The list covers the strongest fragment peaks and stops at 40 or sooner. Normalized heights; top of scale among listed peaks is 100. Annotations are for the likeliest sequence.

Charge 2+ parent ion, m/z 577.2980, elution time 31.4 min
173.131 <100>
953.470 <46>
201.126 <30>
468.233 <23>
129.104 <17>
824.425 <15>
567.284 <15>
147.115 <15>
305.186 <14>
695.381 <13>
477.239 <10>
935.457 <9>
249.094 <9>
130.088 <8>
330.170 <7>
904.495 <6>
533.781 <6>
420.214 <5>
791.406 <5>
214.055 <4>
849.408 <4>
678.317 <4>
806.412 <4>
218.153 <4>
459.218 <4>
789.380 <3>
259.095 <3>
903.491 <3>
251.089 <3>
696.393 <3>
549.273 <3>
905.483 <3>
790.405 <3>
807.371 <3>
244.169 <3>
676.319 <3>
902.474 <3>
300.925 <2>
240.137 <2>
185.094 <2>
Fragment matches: 173.131 is a2, 953.470 is y8, 201.126 is b2, 468.233 is y8-H2O^2, 129.104 is y1-H2O, 824.425 is y7, 567.284 is y5, 147.115 is y1, 305.186 is y3, 695.381 is y6, 477.239 is y8^2, 935.457 is y8-H2O, 130.088 is y1-NH3, 330.170 is b3, 533.781 is y9^2, 420.214 is y4, 849.408 is b7, 806.412 is y7-H2O, 218.153 is y2, 459.218 is b4, 259.095 is int EE, 549.273 is y5-H2O
Candidate sequences:
1. SIEEKFDSAK (high)
Elemental formula: C50H80N12O19; Intensity explained: 84%; Precursor neutral mass: 1152.581 Da

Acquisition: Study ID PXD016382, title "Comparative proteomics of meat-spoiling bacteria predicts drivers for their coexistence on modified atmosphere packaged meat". Sample conditions: material: bacterial cells; medium: meat simulation medium; time: exponential growth phase. enzyme=trypsin. Spectra were recorded on Q Exactive HF-X using HCD fragmentation.